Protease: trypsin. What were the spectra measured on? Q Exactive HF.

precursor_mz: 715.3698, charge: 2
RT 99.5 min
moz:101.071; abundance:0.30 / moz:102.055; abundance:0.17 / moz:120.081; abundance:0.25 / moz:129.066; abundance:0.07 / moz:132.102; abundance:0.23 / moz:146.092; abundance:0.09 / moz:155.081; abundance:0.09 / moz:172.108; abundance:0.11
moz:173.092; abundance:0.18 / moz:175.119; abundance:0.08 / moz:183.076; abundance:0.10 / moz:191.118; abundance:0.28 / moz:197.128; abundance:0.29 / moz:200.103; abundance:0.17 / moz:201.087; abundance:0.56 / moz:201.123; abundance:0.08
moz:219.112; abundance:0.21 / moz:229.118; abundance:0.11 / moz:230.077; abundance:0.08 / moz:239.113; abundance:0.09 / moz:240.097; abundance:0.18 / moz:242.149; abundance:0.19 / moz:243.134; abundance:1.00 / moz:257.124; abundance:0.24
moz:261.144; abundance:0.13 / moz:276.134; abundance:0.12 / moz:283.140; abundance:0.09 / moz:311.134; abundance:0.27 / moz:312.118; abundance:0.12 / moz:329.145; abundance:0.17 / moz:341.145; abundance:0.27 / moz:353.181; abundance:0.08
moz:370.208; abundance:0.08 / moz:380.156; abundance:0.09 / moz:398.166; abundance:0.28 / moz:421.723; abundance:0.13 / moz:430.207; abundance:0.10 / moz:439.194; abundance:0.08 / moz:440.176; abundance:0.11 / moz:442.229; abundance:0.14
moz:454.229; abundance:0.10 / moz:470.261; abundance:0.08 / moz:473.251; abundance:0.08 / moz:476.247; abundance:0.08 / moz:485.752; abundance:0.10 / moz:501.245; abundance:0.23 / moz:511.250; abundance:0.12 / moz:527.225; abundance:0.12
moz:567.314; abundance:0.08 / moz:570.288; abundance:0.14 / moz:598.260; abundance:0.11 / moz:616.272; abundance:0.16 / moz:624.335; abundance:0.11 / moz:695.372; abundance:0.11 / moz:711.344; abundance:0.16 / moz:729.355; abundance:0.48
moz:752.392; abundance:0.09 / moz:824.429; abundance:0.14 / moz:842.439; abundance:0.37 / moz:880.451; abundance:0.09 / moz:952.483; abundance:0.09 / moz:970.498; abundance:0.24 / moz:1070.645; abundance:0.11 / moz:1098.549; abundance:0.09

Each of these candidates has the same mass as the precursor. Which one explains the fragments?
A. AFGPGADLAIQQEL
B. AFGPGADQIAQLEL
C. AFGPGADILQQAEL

Answer: C

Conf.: 99%
Ion assignments:
y(1)	132.102
y(2)	261.144
b(2)	219.112
b(3)	276.134
b(5)	430.207
b(6)	501.245
b(7)	616.272
b(8)	729.355
b(9)	842.439
b(10)	970.498
b(11)	1098.549
y(2)-H2O	243.134
y(4)-H2O	442.229
y(5)-H2O	570.288
b(7)-H2O	598.260
b(8)-H2O	711.344
b(9)-H2O	824.429
b(10)-H2O	952.483
a(2)	191.118
a(6)	473.251
int(GA)	129.066
int(GP)	155.081
int(QA-CO)	172.108
int(AE-CO)	173.092
int(AE-H2O)	183.076
int(QA)	200.103
int(AE)	201.087
int(DI-CO)	201.123
int(DI)	229.118
int(LQ)	242.149
int(QQ)	257.124
int(GPGA)	283.140
int(QAE-H2O)	311.134
int(QAE)	329.145
int(PGAD)	341.145
int(LQQ)	370.208
int(PGADI)	454.229
int(DILQ)	470.261
int(PGADIL)	567.314
Imm-Q	101.071
Imm-E	102.055
Imm-F	120.081